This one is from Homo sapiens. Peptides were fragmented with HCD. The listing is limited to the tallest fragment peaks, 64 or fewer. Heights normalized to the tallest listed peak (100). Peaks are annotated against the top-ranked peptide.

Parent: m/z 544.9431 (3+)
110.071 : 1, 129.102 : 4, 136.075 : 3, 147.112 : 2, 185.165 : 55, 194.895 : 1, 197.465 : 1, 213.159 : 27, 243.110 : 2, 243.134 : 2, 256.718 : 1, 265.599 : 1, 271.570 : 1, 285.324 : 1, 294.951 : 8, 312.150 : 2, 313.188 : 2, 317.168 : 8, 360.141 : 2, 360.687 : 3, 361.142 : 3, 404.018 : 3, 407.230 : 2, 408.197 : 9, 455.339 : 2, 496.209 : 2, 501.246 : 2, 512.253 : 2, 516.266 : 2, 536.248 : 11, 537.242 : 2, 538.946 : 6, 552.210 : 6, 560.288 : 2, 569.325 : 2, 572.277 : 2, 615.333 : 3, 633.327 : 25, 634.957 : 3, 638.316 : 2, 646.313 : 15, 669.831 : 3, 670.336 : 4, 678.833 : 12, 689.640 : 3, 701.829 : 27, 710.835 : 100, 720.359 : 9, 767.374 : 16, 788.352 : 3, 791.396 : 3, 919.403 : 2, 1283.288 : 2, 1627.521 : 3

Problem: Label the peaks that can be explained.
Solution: 129.102 [y1-H2O] | 147.112 [y1] | 185.165 [a2] | 213.159 [b2] | 243.134 [internal IE] | 317.168 [y5²⁺] | 360.687 [y6²⁺] | 407.230 [y3] | 538.946 [precursor-H2O³⁺] | 560.288 [y10²⁺] | 569.325 [y5-CH4SO] | 633.327 [y5] | 646.313 [y12²⁺] | 670.336 [b13²⁺] | 678.833 [y13-CH4SO²⁺] | 701.829 [y13-H2O²⁺] | 710.835 [y13²⁺] | 720.359 [y6] | 767.374 [y14²⁺] | 791.396 [y7]

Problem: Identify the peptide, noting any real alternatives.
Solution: VIEGDKEAASPELM[+15.9949]K
Reliability: 99%
Other contenders: none close

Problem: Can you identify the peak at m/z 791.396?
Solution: That's y7 at m/z 791.396, in other words the last 7 residues (ASPELMK), charge 1+.

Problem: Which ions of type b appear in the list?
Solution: b2 and b13.

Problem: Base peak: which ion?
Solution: Peak at m/z 710.835, assigned y13²⁺: the last 13 residues (EGDKEAASPELMK), charge 2+.